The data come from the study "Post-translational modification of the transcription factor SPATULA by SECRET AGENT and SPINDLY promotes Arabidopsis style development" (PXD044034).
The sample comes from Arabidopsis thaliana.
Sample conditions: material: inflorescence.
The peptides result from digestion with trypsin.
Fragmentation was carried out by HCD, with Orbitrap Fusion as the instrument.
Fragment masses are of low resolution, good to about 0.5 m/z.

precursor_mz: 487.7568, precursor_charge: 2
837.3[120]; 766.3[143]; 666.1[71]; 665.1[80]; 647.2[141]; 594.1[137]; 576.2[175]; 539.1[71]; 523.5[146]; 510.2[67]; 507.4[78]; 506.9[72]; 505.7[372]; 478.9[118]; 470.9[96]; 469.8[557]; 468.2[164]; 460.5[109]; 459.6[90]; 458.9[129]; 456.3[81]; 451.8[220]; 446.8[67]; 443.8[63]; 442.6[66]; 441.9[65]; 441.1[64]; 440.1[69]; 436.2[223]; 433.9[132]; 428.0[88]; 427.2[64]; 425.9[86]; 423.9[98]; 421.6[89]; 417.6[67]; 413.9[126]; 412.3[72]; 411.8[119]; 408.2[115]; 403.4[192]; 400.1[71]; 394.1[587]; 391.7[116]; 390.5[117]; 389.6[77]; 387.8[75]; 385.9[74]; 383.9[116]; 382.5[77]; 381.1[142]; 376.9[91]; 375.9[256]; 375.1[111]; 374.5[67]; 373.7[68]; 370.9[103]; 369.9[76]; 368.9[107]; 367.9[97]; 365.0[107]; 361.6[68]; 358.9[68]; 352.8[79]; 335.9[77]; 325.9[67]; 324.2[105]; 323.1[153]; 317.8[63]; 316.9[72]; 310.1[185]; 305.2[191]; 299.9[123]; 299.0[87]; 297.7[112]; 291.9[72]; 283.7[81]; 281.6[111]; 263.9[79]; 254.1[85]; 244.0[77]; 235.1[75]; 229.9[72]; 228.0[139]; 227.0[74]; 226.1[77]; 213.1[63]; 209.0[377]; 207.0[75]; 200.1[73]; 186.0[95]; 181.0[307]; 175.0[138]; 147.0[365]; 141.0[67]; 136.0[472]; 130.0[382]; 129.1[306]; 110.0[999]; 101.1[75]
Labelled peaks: {"129.1": "y1-18", "130.0": "y1-17", "136.0": "Y immonium", "147.0": "y1", "181.0": "a2", "209.0": "b2", "310.1": "y2", "323.1": "b3", "381.1": "y3", "436.2": "b4", "468.2": "y4", "478.9": "precursor-18^2", "539.1": "y5", "576.2": "b6-18", "594.1": "b6", "647.2": "b7-18", "766.3": "y7", "837.3": "y8"}
Interpretation: HANLASAYK
Assignment confidence: 99%
Competing matches: none found
Modifications: none; Theoretical neutral mass: 973.4981 Da; Precursor mass error: +0.9 ppm; Intensity explained: 29%; Precursor neutral mass: 973.499 Da; Peptide ends: one end was not made by the enzyme